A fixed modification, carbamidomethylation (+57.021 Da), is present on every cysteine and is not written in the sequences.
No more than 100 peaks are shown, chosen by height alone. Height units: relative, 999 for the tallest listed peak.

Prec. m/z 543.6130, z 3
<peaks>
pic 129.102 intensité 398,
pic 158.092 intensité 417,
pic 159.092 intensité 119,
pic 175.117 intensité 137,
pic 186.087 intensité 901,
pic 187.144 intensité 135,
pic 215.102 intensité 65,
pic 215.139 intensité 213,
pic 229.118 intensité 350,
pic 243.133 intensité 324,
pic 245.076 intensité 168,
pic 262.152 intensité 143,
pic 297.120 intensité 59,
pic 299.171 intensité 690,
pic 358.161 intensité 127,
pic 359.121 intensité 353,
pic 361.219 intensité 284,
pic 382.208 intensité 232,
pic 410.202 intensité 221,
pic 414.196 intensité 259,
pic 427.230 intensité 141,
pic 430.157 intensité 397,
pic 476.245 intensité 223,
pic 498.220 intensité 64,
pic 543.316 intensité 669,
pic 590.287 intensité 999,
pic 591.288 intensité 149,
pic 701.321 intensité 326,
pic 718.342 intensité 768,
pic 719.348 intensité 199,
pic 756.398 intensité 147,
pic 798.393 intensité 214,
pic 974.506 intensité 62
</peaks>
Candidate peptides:
1. QQGIIEELQNDVSR (almost certain)
Formula: C67H113N21O26
Matched intensity: 65%
Bonds covered: 8 of 13
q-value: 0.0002
Species: Pseudomonas putida
Precursor neutral mass: 1627.817 Da
Fragment ions: y5 at 590.287, QG internal at 186.087, y6 at 718.342, QGI internal at 299.171, y1-NH3 at 158.092, y6-NH3 at 701.321, IE internal at 243.133, y3 at 361.219, y4 at 476.245, b4-NH3 at 410.202, b7 at 798.393, IE-CO internal at 215.139, y6 13C at 719.348, y5 13C at 591.288, y2 at 262.152, b4 at 427.230, y1 at 175.117, DV internal at 215.102, b3-NH3 at 297.120

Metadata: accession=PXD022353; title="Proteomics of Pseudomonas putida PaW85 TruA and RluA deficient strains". The sample was taken from Pseudomonas putida KT2440. Conditions of this sample: strain: PaW85 (KT2440 isogenic); material: whole cells; genotype: wild type; medium: M9 glucose + casamino acids; time: mid-log phase. The proteins had been digested by trypsin. The mass spectrometer used for acquisition was LTQ Orbitrap XL.